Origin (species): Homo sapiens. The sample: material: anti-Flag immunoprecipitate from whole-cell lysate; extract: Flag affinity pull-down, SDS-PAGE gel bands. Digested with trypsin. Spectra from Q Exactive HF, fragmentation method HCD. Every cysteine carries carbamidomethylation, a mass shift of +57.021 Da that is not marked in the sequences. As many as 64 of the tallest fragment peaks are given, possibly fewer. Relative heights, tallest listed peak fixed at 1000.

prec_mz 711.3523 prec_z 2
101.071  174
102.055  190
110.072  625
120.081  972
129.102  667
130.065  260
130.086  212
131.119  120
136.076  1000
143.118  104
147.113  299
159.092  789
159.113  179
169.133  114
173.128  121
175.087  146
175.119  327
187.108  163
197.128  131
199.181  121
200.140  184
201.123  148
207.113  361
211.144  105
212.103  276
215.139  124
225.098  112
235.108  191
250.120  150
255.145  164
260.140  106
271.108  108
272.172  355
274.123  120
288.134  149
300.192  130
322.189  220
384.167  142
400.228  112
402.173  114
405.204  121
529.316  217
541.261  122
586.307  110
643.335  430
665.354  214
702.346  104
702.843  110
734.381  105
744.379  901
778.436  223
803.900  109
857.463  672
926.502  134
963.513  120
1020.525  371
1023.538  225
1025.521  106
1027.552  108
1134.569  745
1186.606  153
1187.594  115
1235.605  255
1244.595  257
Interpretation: WTNYLTGWQPR 99%
Calculated mass: 1420.6888 Da
Explained intensity: 46%
Cleavages seen: 10 of 10
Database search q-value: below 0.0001
Source protein: Pleckstrin homology domain-containing family A member 3 (PLEKHA3, Q9HB20)
Matched peaks: imm Q at 101.071, imm Y at 136.076, imm W at 159.092, y(1) at 175.119, int LT-H2O at 197.128, int LT at 215.139, y(2)-NH3 at 255.145, a(2) at 260.140, y(2) at 272.172, b(2) at 288.134, b(3)-H2O at 384.167, y(3) at 400.228, b(3) at 402.173, y(4) at 586.307, y(5) at 643.335, precursor-H2O++ at 702.346, precursor-NH3++ at 702.843, y(6) at 744.379, y(7) at 857.463, y(8) at 1020.525, y(9) at 1134.569, y(10) at 1235.605